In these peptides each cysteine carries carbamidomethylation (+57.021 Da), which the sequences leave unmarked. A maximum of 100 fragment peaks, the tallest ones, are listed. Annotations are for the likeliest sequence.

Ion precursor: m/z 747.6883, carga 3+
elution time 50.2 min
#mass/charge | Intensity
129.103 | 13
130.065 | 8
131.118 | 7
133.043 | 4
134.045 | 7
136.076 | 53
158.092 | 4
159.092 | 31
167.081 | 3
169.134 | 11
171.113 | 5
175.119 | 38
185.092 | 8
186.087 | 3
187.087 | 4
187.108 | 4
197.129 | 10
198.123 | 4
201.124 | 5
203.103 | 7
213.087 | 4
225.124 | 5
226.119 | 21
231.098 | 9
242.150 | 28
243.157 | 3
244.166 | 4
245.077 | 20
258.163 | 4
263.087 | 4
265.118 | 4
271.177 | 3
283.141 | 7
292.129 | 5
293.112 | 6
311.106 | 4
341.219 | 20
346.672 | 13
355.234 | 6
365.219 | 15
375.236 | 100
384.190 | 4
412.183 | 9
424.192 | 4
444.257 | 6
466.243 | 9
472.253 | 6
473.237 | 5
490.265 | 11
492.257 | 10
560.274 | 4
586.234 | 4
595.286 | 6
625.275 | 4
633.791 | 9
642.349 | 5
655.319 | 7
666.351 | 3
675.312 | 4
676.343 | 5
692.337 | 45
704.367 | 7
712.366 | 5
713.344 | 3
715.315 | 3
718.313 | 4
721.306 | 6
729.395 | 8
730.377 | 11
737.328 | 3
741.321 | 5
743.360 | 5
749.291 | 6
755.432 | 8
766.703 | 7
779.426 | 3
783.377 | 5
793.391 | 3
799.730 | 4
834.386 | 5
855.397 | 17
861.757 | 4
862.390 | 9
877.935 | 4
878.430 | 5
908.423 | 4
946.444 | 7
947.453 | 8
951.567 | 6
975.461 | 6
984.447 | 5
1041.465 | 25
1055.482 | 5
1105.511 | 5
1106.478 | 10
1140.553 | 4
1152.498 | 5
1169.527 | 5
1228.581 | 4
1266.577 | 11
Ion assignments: 175.119: y1 | 466.243: y3 | 595.286: y4 | 692.337: y5 | 346.672: y5^2+ | 855.397: y6 | 984.447: y7 | 1041.465: y8 | 1169.527: y9 | 1266.577: y10 | 633.791: y10^2+ | 586.234: b5 | 749.291: b6 | 862.390: b7 | 975.461: b8 | 158.092: y1-NH3 | 675.312: y5-NH3 | 1152.498: y9-NH3 | 625.275: y10-NH3^2+ | 721.306: a6 | 834.386: a7 | 283.141: internal PQG | 292.129: internal AGY | 412.183: internal PQGE | 424.192: internal M(ox)YI | 136.076: imm(Y)
Best candidate: FAGYM(ox)YILPQGEYPEYQR (prob. 99%)
Monoisotopic mass: 2240.0248 Da | Explained intensity: 34% | Backbone bonds with an ion: 12 of 17 | Protein match: Gamma-crystallin S (CRYGS, P22914) | Residues: 55-72 | Precursor neutral mass: 2240.043 Da | Termini: one end was not made by the enzyme | Residues whose order the peaks leave open: F1-M5, Y16-Q17

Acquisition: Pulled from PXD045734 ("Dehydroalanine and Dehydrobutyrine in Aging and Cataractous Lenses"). The specimen is from Homo sapiens. Sample conditions: material: lens fiber cells; extract: urea-soluble fraction; lens region: inner nucleus. Proteolytic enzyme: trypsin. These are HCD spectra acquired on Q Exactive.